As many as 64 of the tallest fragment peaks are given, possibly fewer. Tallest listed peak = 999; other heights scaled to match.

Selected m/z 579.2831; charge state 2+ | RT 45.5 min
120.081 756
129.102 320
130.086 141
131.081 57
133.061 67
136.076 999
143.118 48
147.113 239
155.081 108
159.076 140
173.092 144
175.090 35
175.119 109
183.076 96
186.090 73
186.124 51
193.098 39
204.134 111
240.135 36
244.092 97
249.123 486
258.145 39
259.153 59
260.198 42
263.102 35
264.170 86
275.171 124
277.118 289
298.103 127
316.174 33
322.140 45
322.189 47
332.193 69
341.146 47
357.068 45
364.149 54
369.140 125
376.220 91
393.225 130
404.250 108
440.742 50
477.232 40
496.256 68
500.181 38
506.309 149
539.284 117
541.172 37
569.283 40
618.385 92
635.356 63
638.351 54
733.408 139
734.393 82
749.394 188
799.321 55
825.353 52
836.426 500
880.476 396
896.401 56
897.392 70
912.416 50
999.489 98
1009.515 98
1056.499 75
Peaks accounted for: {"175.12": "y1 +R", "322.19": "y2 +F", "393.23": "y3 +A", "506.31": "y4 +L", "635.36": "y5 +E", "749.39": "y6 +N", "836.43": "y7 +S", "999.49": "y8 +Y", "159.08": "b2 +TG", "322.14": "b3 +Y", "131.08": "a2", "244.09": "NE internal", "120.08": "immonium F", "136.08": "immonium Y"}
Possible identities:
1. TGYSNELAFR: 99%
Chemical formula: C51H76N14O17
Share of listed intensity explained: 40%
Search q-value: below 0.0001
Protein: Complement component c3-1 (C3, F8R8R0)
Measured neutral mass: 1156.552 Da
Order not fixed by the main ion series: T1-G2

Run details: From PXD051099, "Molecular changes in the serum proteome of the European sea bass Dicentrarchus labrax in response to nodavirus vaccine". Organism of origin: Dicentrarchus labrax. Sample conditions: material: blood serum. Enzyme: trypsin. Instrument for these spectra: Orbitrap Exploris 480.